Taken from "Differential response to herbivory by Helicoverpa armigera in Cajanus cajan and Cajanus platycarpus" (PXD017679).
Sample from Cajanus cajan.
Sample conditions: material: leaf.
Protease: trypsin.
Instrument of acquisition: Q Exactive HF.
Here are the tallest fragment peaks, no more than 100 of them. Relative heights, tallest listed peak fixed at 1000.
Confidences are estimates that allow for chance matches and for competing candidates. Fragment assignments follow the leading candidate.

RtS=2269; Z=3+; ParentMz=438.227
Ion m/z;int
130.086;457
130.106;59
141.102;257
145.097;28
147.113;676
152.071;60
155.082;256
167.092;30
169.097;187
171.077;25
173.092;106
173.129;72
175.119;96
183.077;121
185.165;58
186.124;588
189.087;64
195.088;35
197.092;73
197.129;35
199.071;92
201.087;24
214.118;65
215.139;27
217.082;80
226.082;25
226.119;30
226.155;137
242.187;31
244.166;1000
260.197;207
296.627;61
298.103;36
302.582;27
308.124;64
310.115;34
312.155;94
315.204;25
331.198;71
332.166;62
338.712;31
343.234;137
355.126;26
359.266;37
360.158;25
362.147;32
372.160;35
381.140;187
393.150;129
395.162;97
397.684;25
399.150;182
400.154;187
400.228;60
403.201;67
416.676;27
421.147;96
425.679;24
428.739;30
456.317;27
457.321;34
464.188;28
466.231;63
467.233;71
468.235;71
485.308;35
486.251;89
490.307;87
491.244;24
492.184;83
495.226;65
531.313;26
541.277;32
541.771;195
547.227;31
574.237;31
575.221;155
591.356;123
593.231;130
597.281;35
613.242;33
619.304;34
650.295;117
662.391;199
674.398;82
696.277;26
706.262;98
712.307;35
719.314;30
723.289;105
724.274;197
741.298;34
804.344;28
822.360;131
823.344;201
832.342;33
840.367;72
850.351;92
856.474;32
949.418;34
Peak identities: 147.113 -> y1+; 186.124 -> a2+; 130.086 -> y1-NH3+; 260.197 -> y2+; 662.391 -> y6+; 541.771 -> y10-NH3++; 591.356 -> y5+; 486.251 -> y9++; 490.307 -> y4+; 197.092 -> b2-NH3+; 403.201 -> internal ATMV; 214.118 -> b2+; 332.166 -> internal TMV; 400.228 -> y7++; 359.266 -> y3+; 310.115 -> internal DGH; 541.277 -> y10-H2O++; 856.474 -> y8+; 242.187 -> y2-H2O+; 428.739 -> y8++
Proposed sequence: NVQDGHATMVIK
Certainty: 0.99
Alternative assignments: n/a
Modifications: none
Chemical formula: C55H93N17O18S
Share of listed intensity explained: 32%
Bonds covered: 10 of 11
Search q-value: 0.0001
Order not shown by the fragments: N1-V2